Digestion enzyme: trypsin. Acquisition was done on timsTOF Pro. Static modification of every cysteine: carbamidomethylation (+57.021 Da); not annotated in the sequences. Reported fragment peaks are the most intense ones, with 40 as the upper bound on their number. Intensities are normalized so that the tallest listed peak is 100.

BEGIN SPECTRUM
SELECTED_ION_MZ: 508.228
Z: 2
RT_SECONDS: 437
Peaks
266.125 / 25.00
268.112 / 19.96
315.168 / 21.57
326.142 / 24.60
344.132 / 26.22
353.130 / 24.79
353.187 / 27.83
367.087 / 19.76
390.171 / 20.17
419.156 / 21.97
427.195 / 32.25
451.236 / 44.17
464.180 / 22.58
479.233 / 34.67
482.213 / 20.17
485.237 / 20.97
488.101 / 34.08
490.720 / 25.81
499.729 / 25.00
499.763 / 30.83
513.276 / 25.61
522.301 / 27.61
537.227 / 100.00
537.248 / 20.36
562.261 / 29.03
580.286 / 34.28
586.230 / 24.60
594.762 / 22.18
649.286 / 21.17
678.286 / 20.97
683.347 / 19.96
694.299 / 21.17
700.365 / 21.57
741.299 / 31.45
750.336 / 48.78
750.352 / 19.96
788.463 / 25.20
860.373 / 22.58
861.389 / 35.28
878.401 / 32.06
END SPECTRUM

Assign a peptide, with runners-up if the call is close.
HQNVTCEK
ID confidence: very likely, 95%
Not ruled out: none in contention

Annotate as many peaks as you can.
537.23 y4
750.35 y6
878.40 y7
266.13 b2
479.23 b4
580.29 b5
419.16 y3-17
861.39 y7-17
499.73 precursor-17^2
315.17 NVT internal

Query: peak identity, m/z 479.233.
m/z: 479.233 | Ion: b4 | Description: the first 4 residues (HQNV), charge 1+

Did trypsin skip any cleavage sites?
Count: 0.